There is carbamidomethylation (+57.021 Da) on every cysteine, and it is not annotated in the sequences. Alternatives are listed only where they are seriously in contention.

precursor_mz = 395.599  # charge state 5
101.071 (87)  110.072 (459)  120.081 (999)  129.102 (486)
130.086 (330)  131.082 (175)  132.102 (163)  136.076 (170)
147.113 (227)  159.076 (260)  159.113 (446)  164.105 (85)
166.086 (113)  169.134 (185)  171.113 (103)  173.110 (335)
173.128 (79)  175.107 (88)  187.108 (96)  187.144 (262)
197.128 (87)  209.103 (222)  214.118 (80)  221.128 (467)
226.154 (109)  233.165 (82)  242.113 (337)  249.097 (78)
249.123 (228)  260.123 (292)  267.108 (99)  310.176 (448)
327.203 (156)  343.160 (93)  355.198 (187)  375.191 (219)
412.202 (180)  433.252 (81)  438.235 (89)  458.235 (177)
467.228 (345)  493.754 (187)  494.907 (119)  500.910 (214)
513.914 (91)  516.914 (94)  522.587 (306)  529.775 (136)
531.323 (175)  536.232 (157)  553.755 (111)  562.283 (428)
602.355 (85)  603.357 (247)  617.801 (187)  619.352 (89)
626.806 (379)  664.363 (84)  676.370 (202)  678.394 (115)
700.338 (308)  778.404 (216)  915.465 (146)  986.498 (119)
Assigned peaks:
y1 +K 147.113
y5 664.363
y6 +N 778.404
y7 +H 915.465
y7(2+) 458.235
y8 +A 986.498
y8(2+) 493.754
y9(2+) +H 562.283
y9(3+) 375.191
y10(2+) +E 626.806
y11(2+) +F 700.338
y11(3+) 467.228
y12(3+) +T 500.910
b2 +TG 159.076
b3 +T 260.123
y1-18 129.102
y1-17 130.086
y10-18(2+) 617.801
b3-18 242.113
b4-18 355.198
a2 131.082
HA internal 209.103
TF-28 internal 221.128
EH-18 internal 249.097
TF internal 249.123
EH internal 267.108
imm H 110.072
imm F 120.081
Interpretation: TGTITTFEHAHNMRVMK (confidence 99%)
Formula: C84H136N26O25S2
Theoretical neutral mass: 1972.9611 Da
Bonds covered: 11 of 16
Protein: Elongation factor 2 (EEF2, P13639)
Organism: Homo sapiens
Precursor neutral mass: 1972.959 Da
Stretches of unproven order: T1-G2, I4-T5, M13-M16

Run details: Origin (species): Homo sapiens. Sample details: material: brain; extract: sarkosyl-insoluble fraction; method: label-free LC-MS/MS, Q Exactive Plus. Proteolysis was carried out with trypsin. How were the ions fragmented? By HCD.